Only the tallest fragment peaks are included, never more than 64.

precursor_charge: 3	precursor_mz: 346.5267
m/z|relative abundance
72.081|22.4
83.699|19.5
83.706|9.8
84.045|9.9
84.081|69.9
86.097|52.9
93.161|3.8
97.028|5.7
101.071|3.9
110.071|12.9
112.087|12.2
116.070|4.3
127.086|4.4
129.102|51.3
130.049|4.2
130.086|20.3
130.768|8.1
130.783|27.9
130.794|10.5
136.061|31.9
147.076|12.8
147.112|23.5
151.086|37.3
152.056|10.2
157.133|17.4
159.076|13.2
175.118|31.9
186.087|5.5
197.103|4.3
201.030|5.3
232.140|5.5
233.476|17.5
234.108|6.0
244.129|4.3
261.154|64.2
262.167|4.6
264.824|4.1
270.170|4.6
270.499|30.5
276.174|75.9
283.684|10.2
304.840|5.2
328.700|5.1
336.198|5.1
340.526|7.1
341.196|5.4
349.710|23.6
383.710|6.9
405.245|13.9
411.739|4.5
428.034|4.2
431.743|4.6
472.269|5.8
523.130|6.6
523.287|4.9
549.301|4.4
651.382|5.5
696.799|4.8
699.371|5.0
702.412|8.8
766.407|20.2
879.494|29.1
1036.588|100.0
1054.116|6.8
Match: SAIDKM[+15.9949]TKK
Chance of being right: 99%
Mods: oxidation on M6; Monoisotopic mass: 1036.5587 Da; Mass error: -0.4 ppm; Share of listed intensity explained: 30%; Backbone bonds with an ion: 5 of 8; Species: Homo sapiens
Matched peaks: Imm-K-NH3 84.081, Imm-L/I 86.097, y1-H2O 129.102, y1-NH3 130.086, y1 147.112, b2 159.076, p-H2O+++ 340.526, y6++ 383.710, y7-NH3++ 431.743, y4 523.287, y5 651.382, y6-CH4SO 702.412, y6 766.407, y7 879.494

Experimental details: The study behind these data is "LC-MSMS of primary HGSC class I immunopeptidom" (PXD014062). The sample was taken from Homo sapiens. The sample: material: ovarian tumor tissue; clinical group: high-grade serous ovarian carcinoma; extract: MHC class I immunoprecipitated peptides (W6/32). No digest: the peptides were measured without adding a protease. Recorded on Q Exactive HF.